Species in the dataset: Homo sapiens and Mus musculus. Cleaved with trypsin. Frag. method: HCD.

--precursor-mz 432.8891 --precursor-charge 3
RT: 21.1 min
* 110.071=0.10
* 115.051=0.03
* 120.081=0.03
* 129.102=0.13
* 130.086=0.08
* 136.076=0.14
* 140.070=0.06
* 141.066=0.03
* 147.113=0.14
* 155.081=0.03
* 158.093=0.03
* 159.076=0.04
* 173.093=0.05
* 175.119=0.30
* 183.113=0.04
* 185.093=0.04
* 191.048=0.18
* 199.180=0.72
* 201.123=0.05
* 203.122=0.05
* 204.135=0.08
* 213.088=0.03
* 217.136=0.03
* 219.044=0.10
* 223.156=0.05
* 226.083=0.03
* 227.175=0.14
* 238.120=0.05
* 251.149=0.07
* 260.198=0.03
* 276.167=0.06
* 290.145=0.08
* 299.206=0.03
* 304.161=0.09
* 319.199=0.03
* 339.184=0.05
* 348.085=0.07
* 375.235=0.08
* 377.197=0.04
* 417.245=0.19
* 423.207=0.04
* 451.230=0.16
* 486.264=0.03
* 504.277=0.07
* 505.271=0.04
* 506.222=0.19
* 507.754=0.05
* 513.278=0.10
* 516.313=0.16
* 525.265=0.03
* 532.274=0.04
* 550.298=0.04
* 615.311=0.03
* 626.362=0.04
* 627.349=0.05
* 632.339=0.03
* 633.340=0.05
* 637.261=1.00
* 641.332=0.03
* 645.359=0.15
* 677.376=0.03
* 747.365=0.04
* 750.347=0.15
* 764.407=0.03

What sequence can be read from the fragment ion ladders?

For precursor m/z 432.8891 and charge 3+: neutral mass 1295.645 Da.

y ions read from the C-terminal end; the starting point is water plus a proton (19.018):
y1 175.119: +156.101 = R
y2 276.167: +101.048 = T
y3 375.235: +99.068 = V
y4 504.277: +129.042 = E
y5 632.339: +128.062 = Q
y6 747.365: +115.026 = possibly D
Delta (MH+ - last y): 549.29 = unidentified residues

b series, read from the N-terminus, starting from a proton (1.007):
b2 251.149: +250.142 = a gap that may be H + L/I (this step gives no order)
b4 451.230: +200.081 = a gap that may be A + E (this step gives no order)
b5 550.298: +99.068 = V

What the steps support is <gap 250.142><gap 200.081>V<gap 115.026>QEVTR; they leave the rest open.

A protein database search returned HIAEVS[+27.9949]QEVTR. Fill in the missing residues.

250.142: HI, 250.143 by calculation
200.081: AE, 200.080 by calculation
115.026: S[+27.9949], 115.027 by calculation
Total: 1295.647 Da calculated, 1295.645 Da from the precursor.

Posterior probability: 0.90
Peak assignments:
- 175.12: y1
- 451.23: b4
- 110.07: immonium H
- 375.24: y3
- 251.15: b2
- 504.28: y4
- 276.17: y2
- 223.16: a2
- 550.30: b5
- 747.37: y6
- 486.26: y4-H2O
- 632.34: y5
- 615.31: y5-NH3
- 158.09: y1-NH3